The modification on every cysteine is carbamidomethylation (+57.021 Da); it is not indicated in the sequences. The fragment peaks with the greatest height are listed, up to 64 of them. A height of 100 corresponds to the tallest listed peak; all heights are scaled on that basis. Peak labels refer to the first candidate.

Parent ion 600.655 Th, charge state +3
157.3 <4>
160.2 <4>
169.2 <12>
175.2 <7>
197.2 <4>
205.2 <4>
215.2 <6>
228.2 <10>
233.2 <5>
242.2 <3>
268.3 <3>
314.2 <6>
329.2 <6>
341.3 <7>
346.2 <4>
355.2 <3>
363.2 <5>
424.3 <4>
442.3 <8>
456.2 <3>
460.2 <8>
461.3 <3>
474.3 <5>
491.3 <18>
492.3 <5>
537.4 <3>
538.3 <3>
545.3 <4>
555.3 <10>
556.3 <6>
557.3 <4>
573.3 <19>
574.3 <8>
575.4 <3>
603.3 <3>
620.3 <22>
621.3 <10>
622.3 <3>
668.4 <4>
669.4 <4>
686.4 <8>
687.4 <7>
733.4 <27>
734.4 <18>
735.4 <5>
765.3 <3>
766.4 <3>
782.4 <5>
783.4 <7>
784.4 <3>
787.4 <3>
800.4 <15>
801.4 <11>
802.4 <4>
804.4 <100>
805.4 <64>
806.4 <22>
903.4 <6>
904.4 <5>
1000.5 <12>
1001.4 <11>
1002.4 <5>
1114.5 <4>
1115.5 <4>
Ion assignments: y(1) 175.2, b(2) 233.2, b(3)-18 314.2, y(3) 363.2, b(4)-18 442.3, b(4) 460.2, b(4) isotope 461.3, y(4) 491.3, y(4) isotope 492.3, a(5) 545.3, b(5)-18 555.3, b(5) 573.3, b(5) isotope 574.3, y(5)-17 603.3, y(5) 620.3, y(5) isotope 621.3, b(6)-18 668.4, b(6)-17 669.4, b(6) 686.4, y(6) 733.4, b(7)-18 782.4, b(7)-17 783.4, b(7) 800.4, y(7) 804.4, y(7) isotope 805.4, y(8) 903.4, y(9) 1000.5, y(10) 1114.5
Ranked matches: {"MTVQLINPVAIEQGMR": "99%"}
Mods: none | Molecular formula: C77H134N22O23S2 | Calculated monoisotopic mass: 1798.9434 Da | Backbone bonds with an ion: 12 of 15 | Protein match: Elongation factor Tu (tuf, Q118Z2)

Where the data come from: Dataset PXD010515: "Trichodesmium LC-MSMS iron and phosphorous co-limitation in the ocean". Derived from Trichodesmium erythraeum IMS101. The sample: strain: IMS101. The proteins were cleaved with trypsin. Mass spectrometer: Orbitrap Fusion. The fragment scans are low resolution (about ±0.5 m/z).